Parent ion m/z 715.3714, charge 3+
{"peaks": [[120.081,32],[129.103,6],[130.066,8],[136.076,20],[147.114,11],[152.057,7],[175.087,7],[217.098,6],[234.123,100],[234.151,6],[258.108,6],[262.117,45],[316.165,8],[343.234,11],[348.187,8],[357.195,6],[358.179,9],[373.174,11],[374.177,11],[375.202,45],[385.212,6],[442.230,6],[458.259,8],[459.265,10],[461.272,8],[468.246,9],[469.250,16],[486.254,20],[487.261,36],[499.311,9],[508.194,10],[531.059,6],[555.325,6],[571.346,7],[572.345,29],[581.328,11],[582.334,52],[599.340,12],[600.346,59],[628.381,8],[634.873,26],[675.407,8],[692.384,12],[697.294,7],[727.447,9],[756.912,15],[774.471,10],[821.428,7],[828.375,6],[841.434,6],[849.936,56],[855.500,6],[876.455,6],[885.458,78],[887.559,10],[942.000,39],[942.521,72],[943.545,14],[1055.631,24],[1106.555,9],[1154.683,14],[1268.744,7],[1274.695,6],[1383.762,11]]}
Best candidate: NFLAGEEDNVISQVERPVK [99%]
Formula: C93H150N26O32 | Precursor error: +0.7 ppm | Share of listed intensity explained: 59% | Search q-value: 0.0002
Interpreted peaks:
120.081: immonium F
129.103: y1-H2O
147.114: y1
234.123: a2
258.108: int AGE
262.117: b2
343.234: y3
357.195: b3-H2O
358.179: b3-NH3
375.202: b3
442.230: int DNVI
628.381: y5
634.873: y11++
692.384: y12++
727.447: y6
756.912: y13++
821.428: y14++
841.434: y15-NH3++
849.936: y15++
855.500: y7
876.455: y16-H2O++
885.458: y16++
942.000: y17++
942.521: y8
1055.631: y9
1154.683: y10
1268.744: y11
1383.762: y12

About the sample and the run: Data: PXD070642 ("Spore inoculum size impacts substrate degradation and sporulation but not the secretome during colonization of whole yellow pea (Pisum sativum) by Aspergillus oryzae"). The study's record names Lathyrus oleraceus and Aspergillus oryzae RIB40. Conditions of this sample: material: aqueous extract of colonized pea; time: 7 days; medium: whole yellow pea (solid-state fermentation). Cleavage enzyme: trypsin. The experiment used Orbitrap Exploris 480 as its mass spectrometer.